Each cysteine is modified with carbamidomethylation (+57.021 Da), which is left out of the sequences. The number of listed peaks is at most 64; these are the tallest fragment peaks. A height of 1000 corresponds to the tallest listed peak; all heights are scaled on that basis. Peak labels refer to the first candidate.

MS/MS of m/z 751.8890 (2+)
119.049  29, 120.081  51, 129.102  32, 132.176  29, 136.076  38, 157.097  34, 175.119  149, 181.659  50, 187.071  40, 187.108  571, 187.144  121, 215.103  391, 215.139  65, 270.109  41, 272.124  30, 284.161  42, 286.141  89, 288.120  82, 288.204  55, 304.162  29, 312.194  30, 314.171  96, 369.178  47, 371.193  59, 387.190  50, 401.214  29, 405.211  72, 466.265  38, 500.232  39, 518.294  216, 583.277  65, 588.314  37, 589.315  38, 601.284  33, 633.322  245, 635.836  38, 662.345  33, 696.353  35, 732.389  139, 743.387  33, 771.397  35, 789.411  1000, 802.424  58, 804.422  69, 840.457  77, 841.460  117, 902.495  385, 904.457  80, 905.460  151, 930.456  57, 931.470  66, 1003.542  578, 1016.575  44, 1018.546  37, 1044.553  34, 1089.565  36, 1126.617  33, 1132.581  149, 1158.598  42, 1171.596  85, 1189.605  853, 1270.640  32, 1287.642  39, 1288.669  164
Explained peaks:
129.102  VG-CO internal
157.097  VG internal
175.119  y1
187.071  GE internal
187.108  a2
187.144  TL-CO internal
215.103  b2
215.139  TL internal
270.109  GET-H2O internal
272.124  GVD internal
286.141  VGE internal
288.120  GET internal
304.162  y2
314.171  b3
371.193  b4
387.190  VGET internal
405.211  y3
500.232  b5
518.294  y4
583.277  b6-H2O
601.284  b6
633.322  y5
635.836  y12-H2O^2
696.353  b7-H2O
732.389  y6
771.397  b8
789.411  y7
902.495  y8
1003.542  y9
1132.581  y10
1171.596  y11-H2O
1189.605  y11
1288.669  y12
ID: DVVGETLGVDLTER (confidence 99%)
Modifications: none; Molecular formula: C63H107N17O25; Calculated monoisotopic mass: 1501.7624 Da; Error: +0.7 ppm; Order not shown by the fragments: D1-V2

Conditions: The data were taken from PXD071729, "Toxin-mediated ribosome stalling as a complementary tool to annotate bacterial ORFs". Sample: Mycobacterium tuberculosis H37Rv. Digestion protease: trypsin. Measured on Orbitrap Eclipse.